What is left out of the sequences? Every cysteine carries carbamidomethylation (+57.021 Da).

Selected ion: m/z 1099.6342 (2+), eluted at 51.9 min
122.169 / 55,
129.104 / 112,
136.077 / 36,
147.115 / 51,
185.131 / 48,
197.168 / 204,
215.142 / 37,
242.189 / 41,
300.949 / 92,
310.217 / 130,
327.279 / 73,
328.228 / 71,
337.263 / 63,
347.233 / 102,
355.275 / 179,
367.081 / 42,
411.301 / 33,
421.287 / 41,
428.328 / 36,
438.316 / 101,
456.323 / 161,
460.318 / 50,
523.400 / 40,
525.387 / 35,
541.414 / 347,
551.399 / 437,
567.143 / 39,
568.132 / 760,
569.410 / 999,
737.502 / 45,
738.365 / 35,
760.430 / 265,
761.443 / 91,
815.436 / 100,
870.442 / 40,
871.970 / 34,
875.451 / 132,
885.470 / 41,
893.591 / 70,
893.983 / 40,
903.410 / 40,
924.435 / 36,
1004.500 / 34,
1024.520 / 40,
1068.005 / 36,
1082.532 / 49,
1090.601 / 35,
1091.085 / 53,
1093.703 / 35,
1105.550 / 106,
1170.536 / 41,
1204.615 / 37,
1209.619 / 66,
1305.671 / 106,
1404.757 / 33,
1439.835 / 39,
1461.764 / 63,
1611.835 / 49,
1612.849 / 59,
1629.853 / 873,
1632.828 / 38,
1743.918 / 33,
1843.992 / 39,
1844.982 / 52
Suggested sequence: KIITIPAGVTVTEN[+0.9840]GNEITVK [0.99]
PTMs: deamidation on N14
Chemical formula: C97H168N24O33
Mass error: +15.1 ppm
Explained intensity: 70%
Cleavages seen: 14 of 20
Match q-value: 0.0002
Protein: Large ribosomal subunit protein uL6 (rplF, A0AAW9K4H2)
Position in protein: 7-27
Organism: Carnobacterium maltaromaticum
Fragment ions:
147.115 → y1 +K
347.233 → y3 +TV
460.318 → y4 +I
760.430 → y7 +GNE
875.451 → y8 +N[+0.9840]
1004.500 → y9 +E
1105.550 → y10 +T
1204.615 → y11 +V
1305.671 → y12 +T
1461.764 → y14 +GV
1629.853 → y16 +PA
815.436 → y16 2+
871.970 → y17 2+ +I
1843.992 → y18 +T
242.189 → b2 +KI
355.275 → b3 +I
456.323 → b4 +T
569.410 → b5 +I
737.502 → b7 +PA
893.591 → b9 +GV
1093.703 → b11 +TV
129.104 → y1-H2O
1611.835 → y16-H2O
337.263 → b3-H2O
438.316 → b4-H2O
551.399 → b5-H2O
327.279 → a3
428.328 → a4
541.414 → a5
215.142 → internal-IT
310.217 → internal-IIT-H2O
328.228 → internal-IIT
1612.849 → y16-H2O isotope
1844.982 → y18 isotope

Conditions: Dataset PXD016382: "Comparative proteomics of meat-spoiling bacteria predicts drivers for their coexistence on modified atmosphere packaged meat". Sample conditions: material: bacterial cells; medium: meat simulation medium; time: exponential growth phase. Digestion: trypsin. Which instrument and fragmentation? Q Exactive HF-X and HCD.